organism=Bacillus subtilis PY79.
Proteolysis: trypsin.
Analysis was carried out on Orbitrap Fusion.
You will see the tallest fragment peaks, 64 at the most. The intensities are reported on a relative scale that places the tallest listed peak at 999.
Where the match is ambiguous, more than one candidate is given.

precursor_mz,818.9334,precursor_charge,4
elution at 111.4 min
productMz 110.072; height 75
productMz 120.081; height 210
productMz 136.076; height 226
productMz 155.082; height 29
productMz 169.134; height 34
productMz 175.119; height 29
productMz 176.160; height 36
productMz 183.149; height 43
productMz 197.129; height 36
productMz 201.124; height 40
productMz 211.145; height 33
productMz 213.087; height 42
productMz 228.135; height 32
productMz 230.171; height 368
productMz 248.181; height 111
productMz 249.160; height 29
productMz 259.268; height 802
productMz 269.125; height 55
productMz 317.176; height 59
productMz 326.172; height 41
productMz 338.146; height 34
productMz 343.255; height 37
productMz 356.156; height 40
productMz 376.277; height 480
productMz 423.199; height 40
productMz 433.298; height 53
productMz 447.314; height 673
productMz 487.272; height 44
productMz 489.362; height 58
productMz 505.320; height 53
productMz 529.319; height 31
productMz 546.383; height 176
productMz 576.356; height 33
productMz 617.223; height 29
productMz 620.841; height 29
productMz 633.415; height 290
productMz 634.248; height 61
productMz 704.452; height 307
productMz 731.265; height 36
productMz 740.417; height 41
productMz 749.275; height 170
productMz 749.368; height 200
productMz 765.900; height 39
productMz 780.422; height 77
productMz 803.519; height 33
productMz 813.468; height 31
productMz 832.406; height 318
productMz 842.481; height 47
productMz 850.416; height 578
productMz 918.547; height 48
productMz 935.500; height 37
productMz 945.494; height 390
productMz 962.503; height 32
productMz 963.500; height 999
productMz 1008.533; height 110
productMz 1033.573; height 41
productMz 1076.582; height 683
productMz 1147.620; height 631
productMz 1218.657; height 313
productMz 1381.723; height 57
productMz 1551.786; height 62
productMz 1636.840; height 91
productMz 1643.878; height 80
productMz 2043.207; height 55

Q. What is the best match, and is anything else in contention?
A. (tmt)-GAEFDTLLAAYIINPGNSYDDVASVAK(tmt)
ID confidence: 99%

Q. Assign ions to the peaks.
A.
mz,ion
120.081,imm(F)
136.076,imm(Y)
155.082,PG internal
228.135,IN internal
230.171,intact tag
269.125,NPG internal
356.156,PGNS internal
376.277,y1
447.314,y2
487.272,b3
546.383,y3
633.415,y4
634.248,PGNSYD internal
704.452,y5
749.368,b5
803.519,y6
832.406,b6-H2O
850.416,b6
918.547,y7
935.500,a7
945.494,b7-H2O
963.500,b7
1033.573,y8
1076.582,b8
1147.620,b9
1218.657,b10
1381.723,b11
1551.786,y13